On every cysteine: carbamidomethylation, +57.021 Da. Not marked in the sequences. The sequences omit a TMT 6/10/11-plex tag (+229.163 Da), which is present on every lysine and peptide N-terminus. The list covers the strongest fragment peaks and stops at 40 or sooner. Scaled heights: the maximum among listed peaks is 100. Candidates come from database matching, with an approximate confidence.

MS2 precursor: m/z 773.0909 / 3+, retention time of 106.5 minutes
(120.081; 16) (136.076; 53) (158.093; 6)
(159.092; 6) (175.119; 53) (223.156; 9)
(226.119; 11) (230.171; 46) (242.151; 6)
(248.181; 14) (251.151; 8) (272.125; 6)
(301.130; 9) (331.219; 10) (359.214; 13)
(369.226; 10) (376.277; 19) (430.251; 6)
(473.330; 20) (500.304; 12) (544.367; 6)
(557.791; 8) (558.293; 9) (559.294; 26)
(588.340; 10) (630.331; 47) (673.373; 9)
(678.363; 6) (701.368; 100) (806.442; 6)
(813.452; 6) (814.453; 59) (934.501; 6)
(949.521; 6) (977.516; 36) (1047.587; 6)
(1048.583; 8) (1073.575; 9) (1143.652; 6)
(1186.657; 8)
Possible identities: {"EAEAAIYHLQLFEELRR": "99%"}
Modified residues: only the fixed ones
Calculated monoisotopic mass: 2316.2429 Da
Matched intensity: 79%
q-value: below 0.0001
Organism: Mus musculus
Measured neutral mass: 2316.251 Da
Residues whose order the peaks leave open: L9-Q10, L11-L15
Marked peaks: 701.368: b5+ | 814.453: b6+ | 175.119: y1+ | 136.076: Y immonium | 630.331: b4+ | 230.171: tag ion | 977.516: b7+ | 559.294: b3+ | 120.081: F immonium | 359.214: b1+ | 331.219: y2+ | 301.130: int YH | 223.156: int HL-CO | 558.293: b8++ M+1 | 1073.575: y8-NH3+ | 673.373: a5+ | 251.151: int HL | 557.791: b8++ | 1186.657: y9-NH3+ | 430.251: b2+ | 678.363: b10++ | 242.151: int LQ | 158.093: y1-NH3+ | 949.521: a7+ | 272.125: int AEA

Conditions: Sampled organism(s): Mus musculus. Sample details: material: spinal cord, Triton X-100 insoluble fraction; extract: 0.5% Triton X-100 insoluble fraction. The proteins had been digested by trypsin. Mass spectrometer used: Orbitrap Fusion Lumos.